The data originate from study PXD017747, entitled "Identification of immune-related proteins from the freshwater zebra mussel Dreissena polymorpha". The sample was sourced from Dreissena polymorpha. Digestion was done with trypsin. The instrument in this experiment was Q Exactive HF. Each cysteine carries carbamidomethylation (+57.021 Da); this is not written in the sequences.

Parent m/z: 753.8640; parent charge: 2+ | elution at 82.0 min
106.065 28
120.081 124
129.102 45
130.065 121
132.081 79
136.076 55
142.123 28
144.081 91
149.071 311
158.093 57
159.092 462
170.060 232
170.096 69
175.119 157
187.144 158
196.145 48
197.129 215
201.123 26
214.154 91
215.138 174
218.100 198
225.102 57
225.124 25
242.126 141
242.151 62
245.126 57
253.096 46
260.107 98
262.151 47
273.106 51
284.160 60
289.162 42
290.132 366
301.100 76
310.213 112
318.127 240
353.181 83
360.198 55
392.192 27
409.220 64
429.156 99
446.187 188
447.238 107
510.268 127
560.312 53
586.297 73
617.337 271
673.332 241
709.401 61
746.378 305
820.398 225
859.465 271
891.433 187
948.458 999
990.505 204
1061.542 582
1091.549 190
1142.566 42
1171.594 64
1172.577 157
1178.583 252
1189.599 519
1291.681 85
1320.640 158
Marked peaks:
y1: 175.12
y2: 262.15
y3: 409.22
y4: 510.27
y5: 673.33
y6: 820.40
y7: 891.43
y8: 948.46
y9: 1061.54
y10: 1189.60
y11: 1320.64
b2: 318.13
b3: 446.19
y1-NH3: 158.09
y2-NH3: 245.13
y3-NH3: 392.19
y10-H2O: 1171.59
y10-NH3: 1172.58
y10-H2O²⁺: 586.30
b3-NH3: 429.16
a2: 290.13
internal-QL-CO: 214.15
internal-QL: 242.15
internal-MQ: 260.11
imm F: 120.08
imm Y: 136.08
imm W: 159.09
Candidates:
- WMQLGAFYTFSR, probability 99%
Monoisotopic mass: 1505.7126 Da; Error: +0.6 ppm; Matched intensity: 56%; Bonds covered: 11 of 11; Protein: Maltase (DPMN_083432, A0A9D3Y8W0); Organism: Dreissena polymorpha; Observed mass: 1505.713 Da; Residues the ladder does not order: none